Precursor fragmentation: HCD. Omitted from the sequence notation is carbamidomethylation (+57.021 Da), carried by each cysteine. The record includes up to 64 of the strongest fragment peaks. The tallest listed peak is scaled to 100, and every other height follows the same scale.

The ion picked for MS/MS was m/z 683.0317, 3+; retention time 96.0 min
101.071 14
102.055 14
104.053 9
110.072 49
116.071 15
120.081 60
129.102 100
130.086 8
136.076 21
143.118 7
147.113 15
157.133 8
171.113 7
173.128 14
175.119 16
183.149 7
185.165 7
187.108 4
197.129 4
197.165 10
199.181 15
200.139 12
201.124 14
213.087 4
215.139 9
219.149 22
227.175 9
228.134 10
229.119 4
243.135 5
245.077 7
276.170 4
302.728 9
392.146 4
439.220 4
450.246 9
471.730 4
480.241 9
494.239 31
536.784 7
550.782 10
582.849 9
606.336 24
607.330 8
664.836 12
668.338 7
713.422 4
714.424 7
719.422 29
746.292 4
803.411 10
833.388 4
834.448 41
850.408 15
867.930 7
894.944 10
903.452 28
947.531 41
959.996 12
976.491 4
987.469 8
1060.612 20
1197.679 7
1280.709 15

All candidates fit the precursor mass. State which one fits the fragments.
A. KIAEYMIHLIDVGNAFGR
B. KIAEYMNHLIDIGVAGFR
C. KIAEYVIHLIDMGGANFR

KIAEYMNHLIDIGVAGFR (B).

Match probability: 0.99
Assignments:
- Imm-E, 102.055
- Imm-M, 104.053
- Imm-H, 110.072
- Imm-F, 120.081
- Imm-Y, 136.076
- int. IG-CO, 143.118
- int. IG, 171.113
- y1, 175.119
- int. LI-CO, 199.181
- int. ID-CO, 201.124
- int. LI, 227.175
- int. GVA, 228.134
- int. ID, 229.119
- y4, 450.246
- b8^2+, 494.239
- b9^2+, 550.782
- y6, 606.336
- b10^2+, 607.330
- b11^2+, 664.836
- y7, 719.422
- y14^2+, 803.411
- b7-NH3, 833.388
- y8, 834.448
- b7, 850.408
- y15^2+, 867.930
- y16-NH3^2+, 894.944
- y16^2+, 903.452
- y9, 947.531
- y17^2+, 959.996
- b8, 987.469
- y10, 1060.612
- y11, 1197.679